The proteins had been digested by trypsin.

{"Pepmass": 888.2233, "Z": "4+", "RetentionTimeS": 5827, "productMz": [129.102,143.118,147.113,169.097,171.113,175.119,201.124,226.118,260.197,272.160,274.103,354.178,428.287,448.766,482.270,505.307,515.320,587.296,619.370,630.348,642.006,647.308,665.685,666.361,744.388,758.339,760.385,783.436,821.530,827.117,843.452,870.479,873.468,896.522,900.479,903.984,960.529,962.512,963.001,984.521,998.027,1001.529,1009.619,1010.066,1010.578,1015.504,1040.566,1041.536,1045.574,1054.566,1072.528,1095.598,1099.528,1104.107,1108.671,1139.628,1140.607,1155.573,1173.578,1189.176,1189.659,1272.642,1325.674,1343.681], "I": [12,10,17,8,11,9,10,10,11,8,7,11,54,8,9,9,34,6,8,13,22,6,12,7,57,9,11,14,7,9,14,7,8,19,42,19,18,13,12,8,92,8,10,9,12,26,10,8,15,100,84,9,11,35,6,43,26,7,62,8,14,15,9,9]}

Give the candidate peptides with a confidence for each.
TSPQQKLIIVEGC(+57.02)QRQGAIVAVTGDGVNDSPALK (99%)

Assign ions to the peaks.
y1-H2O+ = 129.102, int. VA-CO = 143.118, y1+ = 147.113, int. PA = 169.097, int. VA = 171.113, int. VT = 201.124, int. PQ = 226.118, y2+ = 260.197, int. AVT = 272.160, int. TGD = 274.103, int. PQQ = 354.178, y4+ = 428.287, b8++ = 448.766, int. PQQK = 482.270, b9++ = 505.307, y5+ = 515.320, y12++ = 587.296, b11++ = 619.370, y6+ = 630.348, b17+++ = 642.006, b18+++ = 665.685, y7+ = 744.388, b7+ = 783.436, y8+ = 843.452, b8+ = 896.522, y9+ = 900.479, b17++ = 962.512, y20++ = 984.521, b18++ = 998.027, b9+ = 1009.619, y10+ = 1015.504, b30+++ = 1041.536, b19-H2O++ = 1045.574, b19++ = 1054.566, y11+ = 1072.528, b20-NH3++ = 1095.598, b20++ = 1104.107, b10+ = 1108.671, b21++ = 1139.628, y12-H2O+ = 1155.573, y12+ = 1173.578, y13+ = 1272.642, y14-H2O+ = 1325.674, y14+ = 1343.681

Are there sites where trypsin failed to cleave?
Number missed: 2, directly after K6 and R15.

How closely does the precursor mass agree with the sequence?
theoretical_mz=888.2228; error=+0.6 ppm.

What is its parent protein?
Sodium/potassium-transporting ATPase subunit alpha-1 (Atp1a1, Q8VDN2), residues 693 to 726 (other genes whose proteins hold it: 2).

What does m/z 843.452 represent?
Peak m/z 843.452 -> y8+: the last 8 residues (VNDSPALK), charge 1+.